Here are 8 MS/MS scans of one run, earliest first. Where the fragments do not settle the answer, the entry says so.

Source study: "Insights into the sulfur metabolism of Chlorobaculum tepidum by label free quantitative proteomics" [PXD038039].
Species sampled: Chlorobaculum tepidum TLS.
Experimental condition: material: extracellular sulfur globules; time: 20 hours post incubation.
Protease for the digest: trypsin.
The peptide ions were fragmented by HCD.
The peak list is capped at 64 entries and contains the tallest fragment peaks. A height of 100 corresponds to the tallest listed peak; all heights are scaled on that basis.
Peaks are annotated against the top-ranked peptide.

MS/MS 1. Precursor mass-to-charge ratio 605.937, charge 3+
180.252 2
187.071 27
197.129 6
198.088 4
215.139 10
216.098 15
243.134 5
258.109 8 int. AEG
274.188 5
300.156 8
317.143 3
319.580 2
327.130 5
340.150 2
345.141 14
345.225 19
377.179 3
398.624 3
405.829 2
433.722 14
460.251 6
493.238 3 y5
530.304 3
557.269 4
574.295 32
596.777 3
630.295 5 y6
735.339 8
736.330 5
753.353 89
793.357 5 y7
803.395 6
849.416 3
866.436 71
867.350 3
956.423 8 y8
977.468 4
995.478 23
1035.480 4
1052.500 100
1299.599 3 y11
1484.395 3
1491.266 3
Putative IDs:
1. MAEGQTEIYYHSGSSR - strong, 90%
PTMs: none | Cleavages seen: 5 of 15 | Observed mass: 1814.789 Da

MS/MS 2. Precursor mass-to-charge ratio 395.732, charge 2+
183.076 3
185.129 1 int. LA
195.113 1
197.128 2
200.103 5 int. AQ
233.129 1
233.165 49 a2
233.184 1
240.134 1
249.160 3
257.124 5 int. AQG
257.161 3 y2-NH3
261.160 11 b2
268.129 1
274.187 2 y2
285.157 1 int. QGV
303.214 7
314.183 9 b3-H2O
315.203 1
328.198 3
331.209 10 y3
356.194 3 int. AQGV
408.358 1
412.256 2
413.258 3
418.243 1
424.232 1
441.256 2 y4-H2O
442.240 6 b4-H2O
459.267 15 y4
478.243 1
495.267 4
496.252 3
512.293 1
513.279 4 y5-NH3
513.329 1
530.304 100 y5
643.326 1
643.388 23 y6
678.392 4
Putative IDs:
1. FLAQGVR - very strong, 99%
PTMs: none | Cleavages seen: 5 of 6 | Observed mass: 789.449 Da

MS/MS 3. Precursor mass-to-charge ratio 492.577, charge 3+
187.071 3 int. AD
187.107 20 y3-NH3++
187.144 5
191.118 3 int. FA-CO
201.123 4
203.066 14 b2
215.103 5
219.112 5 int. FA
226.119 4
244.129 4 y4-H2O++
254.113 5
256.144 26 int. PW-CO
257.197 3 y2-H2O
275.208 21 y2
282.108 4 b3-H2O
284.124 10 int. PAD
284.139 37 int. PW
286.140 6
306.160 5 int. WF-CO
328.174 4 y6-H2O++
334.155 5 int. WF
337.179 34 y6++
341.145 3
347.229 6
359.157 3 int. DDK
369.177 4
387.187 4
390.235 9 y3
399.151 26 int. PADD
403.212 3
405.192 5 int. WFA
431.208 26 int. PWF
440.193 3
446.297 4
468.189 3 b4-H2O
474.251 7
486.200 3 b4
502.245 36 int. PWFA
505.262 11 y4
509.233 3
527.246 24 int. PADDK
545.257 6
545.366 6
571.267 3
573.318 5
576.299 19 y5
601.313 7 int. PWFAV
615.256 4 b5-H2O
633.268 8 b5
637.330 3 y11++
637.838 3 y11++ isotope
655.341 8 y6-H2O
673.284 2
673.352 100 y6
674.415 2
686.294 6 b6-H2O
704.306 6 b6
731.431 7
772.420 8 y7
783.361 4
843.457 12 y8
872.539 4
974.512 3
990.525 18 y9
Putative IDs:
1. DSPWFAVPADDKK - very strong, 99%
PTMs: none | Cleavages seen: 9 of 12 | Observed mass: 1474.709 Da

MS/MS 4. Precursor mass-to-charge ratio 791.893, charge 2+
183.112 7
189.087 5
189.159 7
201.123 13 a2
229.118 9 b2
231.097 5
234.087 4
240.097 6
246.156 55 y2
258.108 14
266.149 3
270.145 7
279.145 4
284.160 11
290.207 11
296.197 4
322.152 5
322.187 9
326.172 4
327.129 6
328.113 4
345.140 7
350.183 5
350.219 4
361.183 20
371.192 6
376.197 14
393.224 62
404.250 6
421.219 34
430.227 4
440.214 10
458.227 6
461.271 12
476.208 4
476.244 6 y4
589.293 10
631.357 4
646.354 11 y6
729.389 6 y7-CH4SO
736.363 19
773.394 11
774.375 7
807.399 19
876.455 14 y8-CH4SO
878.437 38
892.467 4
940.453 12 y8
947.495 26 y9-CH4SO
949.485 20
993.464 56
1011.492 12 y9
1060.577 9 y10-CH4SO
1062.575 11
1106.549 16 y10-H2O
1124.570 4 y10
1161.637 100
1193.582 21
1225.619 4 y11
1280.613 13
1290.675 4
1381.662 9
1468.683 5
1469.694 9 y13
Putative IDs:
1. IDETLAFM(+15.99)GLTEAR - strong, 95%
PTMs: oxidation on M8 | Cleavages seen: 9 of 13 | Observed mass: 1581.771 Da
Apparently also in the isolation window: ISTSSIDAAFLDDAR, charge 2, m/z 791.39; its peaks: 361.18 y3; 476.21 y4; 589.29 y5; 736.36 y6; 807.40 y7; 878.44 y8; 993.46 y9; 1193.58 y11; 1280.61 y12; 1381.66 y13; 1468.68 y14

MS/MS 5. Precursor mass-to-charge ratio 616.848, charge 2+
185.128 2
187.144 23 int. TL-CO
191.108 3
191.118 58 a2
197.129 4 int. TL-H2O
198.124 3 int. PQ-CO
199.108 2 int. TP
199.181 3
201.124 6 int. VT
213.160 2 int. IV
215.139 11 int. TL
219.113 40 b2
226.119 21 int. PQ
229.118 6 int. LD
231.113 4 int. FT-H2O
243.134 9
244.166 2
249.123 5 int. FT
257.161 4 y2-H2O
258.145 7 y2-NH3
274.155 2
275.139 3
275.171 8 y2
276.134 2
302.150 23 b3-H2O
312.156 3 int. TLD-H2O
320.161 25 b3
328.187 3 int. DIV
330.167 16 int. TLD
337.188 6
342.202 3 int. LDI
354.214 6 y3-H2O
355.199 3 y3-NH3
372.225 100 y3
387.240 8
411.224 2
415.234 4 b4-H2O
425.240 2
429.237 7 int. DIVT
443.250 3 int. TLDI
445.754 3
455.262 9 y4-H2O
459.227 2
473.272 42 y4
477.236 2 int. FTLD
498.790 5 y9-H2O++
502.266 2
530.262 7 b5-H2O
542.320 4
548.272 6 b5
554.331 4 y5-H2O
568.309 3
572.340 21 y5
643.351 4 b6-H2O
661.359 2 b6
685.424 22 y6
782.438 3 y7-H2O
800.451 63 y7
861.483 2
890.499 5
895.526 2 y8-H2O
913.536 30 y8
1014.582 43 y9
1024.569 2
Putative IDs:
1. AFTLDIVTPQK - very strong, 99%
PTMs: none | Cleavages seen: 8 of 10 | Observed mass: 1231.681 Da

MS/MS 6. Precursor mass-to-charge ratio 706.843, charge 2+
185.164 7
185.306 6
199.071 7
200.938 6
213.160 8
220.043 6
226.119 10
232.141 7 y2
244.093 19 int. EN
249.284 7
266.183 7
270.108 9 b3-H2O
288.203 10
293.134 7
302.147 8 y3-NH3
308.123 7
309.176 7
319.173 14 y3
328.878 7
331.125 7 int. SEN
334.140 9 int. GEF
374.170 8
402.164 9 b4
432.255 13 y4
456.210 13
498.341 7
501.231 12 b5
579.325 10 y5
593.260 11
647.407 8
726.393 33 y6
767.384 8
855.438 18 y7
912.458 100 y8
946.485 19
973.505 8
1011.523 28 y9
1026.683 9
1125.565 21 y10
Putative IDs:
1. ASENVGEFFLSGR - very strong, 99%
PTMs: none | Cleavages seen: 9 of 12 | Observed mass: 1411.671 Da

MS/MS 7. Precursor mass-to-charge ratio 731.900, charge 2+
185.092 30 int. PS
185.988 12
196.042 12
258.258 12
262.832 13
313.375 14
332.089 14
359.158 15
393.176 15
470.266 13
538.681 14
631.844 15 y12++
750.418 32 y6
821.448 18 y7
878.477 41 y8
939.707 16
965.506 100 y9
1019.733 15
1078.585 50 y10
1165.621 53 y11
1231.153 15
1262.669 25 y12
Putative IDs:
1. VTPSISGALYDAIR - very strong, 99%
PTMs: none | Cleavages seen: 7 of 13 | Observed mass: 1461.785 Da

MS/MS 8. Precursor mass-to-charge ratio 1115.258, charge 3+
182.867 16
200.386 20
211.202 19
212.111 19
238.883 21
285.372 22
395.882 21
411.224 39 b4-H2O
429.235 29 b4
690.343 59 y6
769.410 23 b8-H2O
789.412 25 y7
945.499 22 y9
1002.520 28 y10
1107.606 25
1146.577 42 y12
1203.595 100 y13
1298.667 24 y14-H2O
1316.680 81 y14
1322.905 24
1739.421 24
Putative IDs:
1. VVETVTGTVGSLIDASGITNILGGSGGVVGETIDR - weak, 60%
Observed mass: 3342.752 Da